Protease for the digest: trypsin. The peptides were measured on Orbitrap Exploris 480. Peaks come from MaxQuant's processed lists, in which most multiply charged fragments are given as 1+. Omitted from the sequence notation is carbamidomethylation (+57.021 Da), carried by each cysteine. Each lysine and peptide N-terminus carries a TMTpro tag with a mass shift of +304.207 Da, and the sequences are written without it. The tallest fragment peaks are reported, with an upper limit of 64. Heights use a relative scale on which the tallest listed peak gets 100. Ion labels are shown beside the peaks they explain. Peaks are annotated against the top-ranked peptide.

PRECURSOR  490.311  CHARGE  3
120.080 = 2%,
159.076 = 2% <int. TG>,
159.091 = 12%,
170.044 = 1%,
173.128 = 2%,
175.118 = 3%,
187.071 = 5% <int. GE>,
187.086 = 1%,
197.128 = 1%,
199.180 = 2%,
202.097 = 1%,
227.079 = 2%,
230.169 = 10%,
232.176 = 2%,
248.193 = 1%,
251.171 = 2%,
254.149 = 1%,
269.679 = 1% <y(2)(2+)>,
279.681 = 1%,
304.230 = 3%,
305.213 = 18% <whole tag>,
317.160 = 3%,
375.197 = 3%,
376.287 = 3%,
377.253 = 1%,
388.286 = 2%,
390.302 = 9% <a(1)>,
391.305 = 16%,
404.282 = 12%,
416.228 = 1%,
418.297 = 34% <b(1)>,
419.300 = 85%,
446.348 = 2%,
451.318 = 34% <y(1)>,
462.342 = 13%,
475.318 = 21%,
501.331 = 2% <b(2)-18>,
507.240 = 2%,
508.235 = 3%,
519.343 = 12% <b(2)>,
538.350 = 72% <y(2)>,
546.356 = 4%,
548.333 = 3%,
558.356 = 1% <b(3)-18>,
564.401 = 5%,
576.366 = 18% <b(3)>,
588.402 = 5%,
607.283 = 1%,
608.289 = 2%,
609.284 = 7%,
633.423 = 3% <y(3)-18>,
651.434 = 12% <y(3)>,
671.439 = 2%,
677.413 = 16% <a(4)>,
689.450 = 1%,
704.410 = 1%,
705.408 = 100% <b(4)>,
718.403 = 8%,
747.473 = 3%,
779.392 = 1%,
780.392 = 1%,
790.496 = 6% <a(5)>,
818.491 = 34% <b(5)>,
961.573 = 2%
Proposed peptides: {"LTGELLSK": "confident, 99%"}
Modified residues: only the fixed ones
Molecular formula: C54[13C]14H119N11[15N]4O19
Theoretical neutral mass: 1467.9158 Da
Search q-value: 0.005